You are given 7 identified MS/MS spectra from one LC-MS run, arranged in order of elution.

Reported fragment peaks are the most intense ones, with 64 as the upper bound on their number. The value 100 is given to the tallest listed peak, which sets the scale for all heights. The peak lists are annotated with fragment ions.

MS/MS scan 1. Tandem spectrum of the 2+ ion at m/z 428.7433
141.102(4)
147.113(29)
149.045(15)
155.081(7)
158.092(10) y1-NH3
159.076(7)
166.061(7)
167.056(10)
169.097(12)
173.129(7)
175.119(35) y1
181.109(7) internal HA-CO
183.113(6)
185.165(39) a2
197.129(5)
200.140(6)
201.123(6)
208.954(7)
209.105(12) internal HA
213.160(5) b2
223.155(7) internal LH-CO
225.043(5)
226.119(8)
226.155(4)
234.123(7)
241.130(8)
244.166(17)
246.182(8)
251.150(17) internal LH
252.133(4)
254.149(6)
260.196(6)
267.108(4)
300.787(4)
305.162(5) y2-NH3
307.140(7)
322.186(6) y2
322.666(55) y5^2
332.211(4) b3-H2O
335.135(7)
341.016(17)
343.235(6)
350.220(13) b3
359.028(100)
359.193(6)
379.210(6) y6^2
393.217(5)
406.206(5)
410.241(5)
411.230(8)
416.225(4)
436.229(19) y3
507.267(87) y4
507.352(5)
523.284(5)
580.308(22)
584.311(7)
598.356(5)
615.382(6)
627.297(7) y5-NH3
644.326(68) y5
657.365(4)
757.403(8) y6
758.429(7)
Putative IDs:
#1 VLHANFR (prob. 0.99)
Modifications: none | Precursor error: +0.6 ppm | Explained intensity: 48% | Protein: Serpin family A member 4 (Serpina4, A0ABK0LIE8)

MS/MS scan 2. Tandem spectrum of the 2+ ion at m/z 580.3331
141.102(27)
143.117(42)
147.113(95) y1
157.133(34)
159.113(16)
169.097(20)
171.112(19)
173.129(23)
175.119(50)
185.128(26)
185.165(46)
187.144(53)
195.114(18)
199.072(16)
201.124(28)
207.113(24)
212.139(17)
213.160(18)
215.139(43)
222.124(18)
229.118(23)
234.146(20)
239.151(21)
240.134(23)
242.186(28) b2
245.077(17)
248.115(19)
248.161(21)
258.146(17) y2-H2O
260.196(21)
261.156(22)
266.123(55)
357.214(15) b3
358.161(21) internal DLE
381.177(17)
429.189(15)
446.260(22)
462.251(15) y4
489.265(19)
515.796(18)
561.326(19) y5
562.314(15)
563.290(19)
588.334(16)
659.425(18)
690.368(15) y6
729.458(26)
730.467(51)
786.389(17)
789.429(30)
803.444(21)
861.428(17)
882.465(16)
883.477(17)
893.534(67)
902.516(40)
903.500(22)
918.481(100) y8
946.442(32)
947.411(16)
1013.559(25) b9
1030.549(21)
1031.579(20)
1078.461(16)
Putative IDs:
#1 LKDLEVSVEK (prob. 0.99)
Modifications: none | Precursor error: +1.8 ppm | Explained intensity: 20%

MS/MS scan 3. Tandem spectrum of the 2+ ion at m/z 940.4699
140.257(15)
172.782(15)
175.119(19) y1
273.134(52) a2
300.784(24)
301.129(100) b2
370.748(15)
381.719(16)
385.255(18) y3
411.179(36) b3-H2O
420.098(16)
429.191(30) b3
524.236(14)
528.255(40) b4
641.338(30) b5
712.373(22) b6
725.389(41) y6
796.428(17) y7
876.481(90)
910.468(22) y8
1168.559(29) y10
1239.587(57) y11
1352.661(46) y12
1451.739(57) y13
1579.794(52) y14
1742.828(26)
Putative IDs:
#1 HYQVLAEENAPENPLR (prob. 0.99)
Modifications: none | Precursor error: +1.5 ppm | Explained intensity: 74%

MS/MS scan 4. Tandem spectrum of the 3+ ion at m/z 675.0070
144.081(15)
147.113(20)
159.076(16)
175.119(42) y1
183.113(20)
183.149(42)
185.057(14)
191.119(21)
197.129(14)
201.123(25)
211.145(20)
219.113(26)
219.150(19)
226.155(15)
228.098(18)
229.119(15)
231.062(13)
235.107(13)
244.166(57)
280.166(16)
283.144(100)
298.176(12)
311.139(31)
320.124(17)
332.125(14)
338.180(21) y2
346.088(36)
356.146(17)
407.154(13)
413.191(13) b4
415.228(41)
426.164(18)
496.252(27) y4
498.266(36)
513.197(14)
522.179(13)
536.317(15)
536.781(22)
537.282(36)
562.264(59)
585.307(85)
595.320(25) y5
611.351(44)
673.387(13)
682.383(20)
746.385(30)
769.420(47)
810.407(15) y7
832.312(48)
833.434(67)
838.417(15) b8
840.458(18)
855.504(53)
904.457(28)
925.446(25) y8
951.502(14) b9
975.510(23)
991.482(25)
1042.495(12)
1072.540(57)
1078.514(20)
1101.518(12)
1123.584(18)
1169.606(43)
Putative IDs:
#1 AGHFPNTLLFDNTVGTYR (prob. 0.90)
Modifications: none | Precursor error: +1.6 ppm | Explained intensity: 11% | Protein: Transmembrane protein 223 (Tmem223, D4AC93)
Apparently also in the isolation window: YFDSFGDLSSASAIM[Oxidation]GNPK, charge 3, m/z 674.98; its peaks: y1 147.113, y2 244.166, b2 311.139, y4 415.228, b3 426.164, b4 513.197, y5 562.264, y7 746.385, b7 832.312, y9 904.457, y10 991.482, y11 1078.514

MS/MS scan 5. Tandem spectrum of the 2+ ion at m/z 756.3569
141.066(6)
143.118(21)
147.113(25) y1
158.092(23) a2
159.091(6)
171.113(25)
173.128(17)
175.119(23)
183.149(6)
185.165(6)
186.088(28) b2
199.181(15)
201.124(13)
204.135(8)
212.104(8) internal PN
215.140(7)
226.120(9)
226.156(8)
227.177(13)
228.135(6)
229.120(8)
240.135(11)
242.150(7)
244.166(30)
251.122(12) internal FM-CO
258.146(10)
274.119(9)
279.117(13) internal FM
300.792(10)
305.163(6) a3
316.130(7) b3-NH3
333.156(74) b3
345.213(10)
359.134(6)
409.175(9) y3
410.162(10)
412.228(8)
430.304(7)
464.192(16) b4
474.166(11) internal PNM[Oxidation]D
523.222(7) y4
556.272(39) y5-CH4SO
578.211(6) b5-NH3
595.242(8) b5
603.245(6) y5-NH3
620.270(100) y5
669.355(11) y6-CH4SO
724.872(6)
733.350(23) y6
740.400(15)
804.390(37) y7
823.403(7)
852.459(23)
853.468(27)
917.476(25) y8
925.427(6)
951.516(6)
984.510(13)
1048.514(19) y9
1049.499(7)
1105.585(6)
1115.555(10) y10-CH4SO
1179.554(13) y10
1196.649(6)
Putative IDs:
#1 NAFMMIALPNM[Oxidation]DK (prob. 0.99)
Modifications: oxidation on M11 | Precursor error: +0.7 ppm | Explained intensity: 55% | Protein: Kynurenine 3-monooxygenase (Kmo, O88867)

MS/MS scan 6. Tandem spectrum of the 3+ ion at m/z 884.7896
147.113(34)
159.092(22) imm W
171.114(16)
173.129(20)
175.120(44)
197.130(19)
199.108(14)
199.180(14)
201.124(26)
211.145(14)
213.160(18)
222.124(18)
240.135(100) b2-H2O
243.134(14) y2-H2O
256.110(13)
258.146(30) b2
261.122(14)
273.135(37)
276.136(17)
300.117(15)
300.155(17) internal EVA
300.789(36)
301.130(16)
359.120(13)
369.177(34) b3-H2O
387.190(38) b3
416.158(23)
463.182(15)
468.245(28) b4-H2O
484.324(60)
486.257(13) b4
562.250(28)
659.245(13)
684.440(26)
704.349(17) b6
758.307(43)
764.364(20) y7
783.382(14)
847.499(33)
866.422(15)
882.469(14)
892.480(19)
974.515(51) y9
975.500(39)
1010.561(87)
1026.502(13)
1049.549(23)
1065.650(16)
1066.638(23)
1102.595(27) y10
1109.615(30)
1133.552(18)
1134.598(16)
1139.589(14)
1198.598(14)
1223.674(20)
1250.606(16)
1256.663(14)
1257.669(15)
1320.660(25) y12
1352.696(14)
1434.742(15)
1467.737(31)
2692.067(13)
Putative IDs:
#1 EKEVAFWSELLAM[Oxidation]KPLHAGHTEL (prob. 0.90)
Modifications: oxidation on M13 | Precursor error: +2.0 ppm | Explained intensity: 28% | Protein: Carboxylesterase 1E (Ces1e, Q63108)

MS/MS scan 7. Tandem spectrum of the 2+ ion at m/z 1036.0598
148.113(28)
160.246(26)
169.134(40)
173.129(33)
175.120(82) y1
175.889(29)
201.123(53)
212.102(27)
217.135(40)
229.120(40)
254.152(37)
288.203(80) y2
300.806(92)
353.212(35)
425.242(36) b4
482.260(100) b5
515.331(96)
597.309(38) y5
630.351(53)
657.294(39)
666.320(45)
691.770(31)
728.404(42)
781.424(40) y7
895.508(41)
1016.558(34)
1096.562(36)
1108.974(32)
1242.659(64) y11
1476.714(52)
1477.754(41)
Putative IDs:
#1 [Gln->pyro-Glu]-QSLLGLSFFNSILAHGDLR (prob. 0.90)
Modifications: cyclisation to pyroglutamate on the N-terminus | Precursor error: +7.3 ppm | Explained intensity: 30%

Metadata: Source organism: Rattus norvegicus. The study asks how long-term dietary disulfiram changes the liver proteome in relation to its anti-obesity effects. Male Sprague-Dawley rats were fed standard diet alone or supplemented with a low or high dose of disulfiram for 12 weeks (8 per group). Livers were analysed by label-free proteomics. Liver homogenized in sodium deoxycholate buffer, reduced/alkylated (TCEP, chloroacetamide), trypsin digested, SDB-RPS StageTip cleanup; nanoLC C18 120 min gradient, Q Exactive HF-X DDA top20 HCD positive mode; MaxQuant LFQ. Experimental condition: strain: Sprague-Dawley; material: liver; treatment: disulfiram; dose: 100 mg/kg body weight; medium: standard diet; time: 12 weeks. The digestion used trypsin. Tandem mass spectra were obtained by HCD.